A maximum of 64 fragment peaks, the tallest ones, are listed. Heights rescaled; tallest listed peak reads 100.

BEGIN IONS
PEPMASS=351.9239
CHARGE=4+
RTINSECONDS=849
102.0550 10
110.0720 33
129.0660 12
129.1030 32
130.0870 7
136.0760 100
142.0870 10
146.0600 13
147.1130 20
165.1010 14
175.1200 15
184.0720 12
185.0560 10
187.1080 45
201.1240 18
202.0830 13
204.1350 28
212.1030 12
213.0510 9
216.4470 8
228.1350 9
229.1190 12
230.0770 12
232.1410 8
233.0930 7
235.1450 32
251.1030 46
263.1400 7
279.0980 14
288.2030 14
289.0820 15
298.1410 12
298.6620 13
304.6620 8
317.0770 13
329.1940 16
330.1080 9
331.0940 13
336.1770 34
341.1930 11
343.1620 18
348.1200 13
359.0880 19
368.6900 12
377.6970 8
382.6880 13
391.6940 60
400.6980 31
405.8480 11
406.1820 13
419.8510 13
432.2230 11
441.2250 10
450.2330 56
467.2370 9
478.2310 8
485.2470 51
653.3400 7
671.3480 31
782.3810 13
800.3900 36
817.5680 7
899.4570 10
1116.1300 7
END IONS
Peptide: INDYVEK(+58.01)GSHGK
ID confidence: 0.75
Fragment matches:
mz,ion
102.0550,imm. E
110.0720,imm. H
129.1030,y1-H2O
130.0870,y1-NH3
136.0760,imm. Y
147.1130,y1
187.1080,y2-NH3
201.1240,internal VE-CO
202.0830,internal ND-CO
204.1350,y2
228.1350,b2
229.1190,internal VE
230.0770,internal ND
235.1450,internal YV-CO
251.1030,internal DY-CO
263.1400,internal YV
279.0980,internal DY
336.1770,y6++
341.1930,y3
343.1620,b3
391.6940,y7-H2O++
400.6980,y7++
441.2250,y8-H2O++
450.2330,y8++
467.2370,y5-H2O
485.2470,y5
653.3400,y6-H2O
671.3480,y6
782.3810,y7-H2O
800.3900,y7
899.4570,y8

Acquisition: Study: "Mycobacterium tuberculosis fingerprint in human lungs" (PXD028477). The study's record names Homo sapiens and Mycobacterium tuberculosis H37Rv. Conditions of this sample: material: exhaled breath condensate; extract: total protein, trypsin digest. Protease used: trypsin. The instrument used was Q Exactive HF-X.